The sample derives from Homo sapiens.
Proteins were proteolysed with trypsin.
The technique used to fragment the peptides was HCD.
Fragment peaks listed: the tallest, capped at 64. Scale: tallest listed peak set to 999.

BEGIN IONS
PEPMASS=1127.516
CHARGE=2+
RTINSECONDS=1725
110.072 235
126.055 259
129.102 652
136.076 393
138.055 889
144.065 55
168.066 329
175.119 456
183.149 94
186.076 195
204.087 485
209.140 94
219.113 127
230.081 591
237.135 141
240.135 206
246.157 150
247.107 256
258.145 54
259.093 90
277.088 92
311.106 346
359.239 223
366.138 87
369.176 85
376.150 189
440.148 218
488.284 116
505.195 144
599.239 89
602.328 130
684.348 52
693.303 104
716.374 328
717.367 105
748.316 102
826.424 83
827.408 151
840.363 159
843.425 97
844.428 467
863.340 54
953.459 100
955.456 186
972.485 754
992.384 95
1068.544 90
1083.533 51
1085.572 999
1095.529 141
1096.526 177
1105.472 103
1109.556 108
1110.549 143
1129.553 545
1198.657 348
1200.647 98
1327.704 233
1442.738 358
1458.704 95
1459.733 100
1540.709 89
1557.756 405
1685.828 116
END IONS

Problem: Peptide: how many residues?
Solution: It contains 18 residues.

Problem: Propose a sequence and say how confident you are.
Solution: YM[Oxidation]EEKDDEILQQNNELAR (confidence 99%)

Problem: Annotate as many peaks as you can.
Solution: y1 at 175.119; y2 at 246.157; y3 at 359.239; y4 at 488.284; y5 at 602.328; y6 at 716.374; y7 at 844.428; y8 at 972.485; y9 at 1085.572; y10 at 1198.657; y11 at 1327.704; y12 at 1442.738; y13 at 1557.756; y14++ at 843.425; b2 at 311.106; b3 at 440.148; y7-H2O at 826.424; y7-NH3 at 827.408; y8-NH3 at 955.456; y9-NH3 at 1068.544; b2-CH4SO at 247.107; b3-CH4SO at 376.150; b4-CH4SO at 505.195; b6-CH4SO at 748.316; b7-CH4SO at 863.340; b8-CH4SO at 992.384; b9-CH4SO at 1105.472; p-CH4SO++ at 1095.529; int(EK-H2O) at 240.135; int(EK) at 258.145; int(EE) at 259.093; int(M[Oxidation]E) at 277.088; Y immonium at 136.076

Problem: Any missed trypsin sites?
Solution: 1; cleavage was missed after K5.

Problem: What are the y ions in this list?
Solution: y1, y2, y3, y4, y5, y6, y7, y8, y9, y10, y11, y12, y13 and y14.

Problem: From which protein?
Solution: Coiled-coil domain-containing protein 42 (CCDC42, Q96M95), residues 206 to 223.

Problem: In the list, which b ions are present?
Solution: b2 and b3.